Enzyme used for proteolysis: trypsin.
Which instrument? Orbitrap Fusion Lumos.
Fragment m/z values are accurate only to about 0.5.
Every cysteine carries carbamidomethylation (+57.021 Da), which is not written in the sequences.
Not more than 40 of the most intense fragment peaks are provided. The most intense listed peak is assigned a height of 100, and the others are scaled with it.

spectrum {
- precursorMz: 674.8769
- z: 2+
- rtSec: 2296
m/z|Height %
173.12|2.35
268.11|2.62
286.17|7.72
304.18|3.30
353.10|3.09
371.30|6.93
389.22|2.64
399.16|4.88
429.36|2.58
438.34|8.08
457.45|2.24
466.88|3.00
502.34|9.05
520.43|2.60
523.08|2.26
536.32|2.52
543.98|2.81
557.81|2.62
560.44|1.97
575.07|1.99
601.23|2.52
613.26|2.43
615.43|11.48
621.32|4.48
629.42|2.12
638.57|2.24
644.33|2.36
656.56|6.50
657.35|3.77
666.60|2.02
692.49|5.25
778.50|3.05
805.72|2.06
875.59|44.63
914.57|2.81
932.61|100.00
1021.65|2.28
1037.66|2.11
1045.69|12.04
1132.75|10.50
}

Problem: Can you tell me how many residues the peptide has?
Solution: It has 12 residues.

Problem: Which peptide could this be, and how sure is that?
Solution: ESSIGPYLTLLR (prob. 99%)

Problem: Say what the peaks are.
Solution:
ion	m/z
y8+	932.61
y7+	875.59
y9+	1045.69
y5+	615.43
y10+	1132.75
y4+	502.34
y7++	438.34
b3-H2O+	286.17
b4-H2O+	399.16
b3+	304.18
y6+	778.50
y8++	466.88
y8-H2O+	914.57
a4+	389.22

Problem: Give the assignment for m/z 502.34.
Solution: m/z 502.34 corresponds to y4+, i.e. the last 4 residues (TLLR), charge 1+.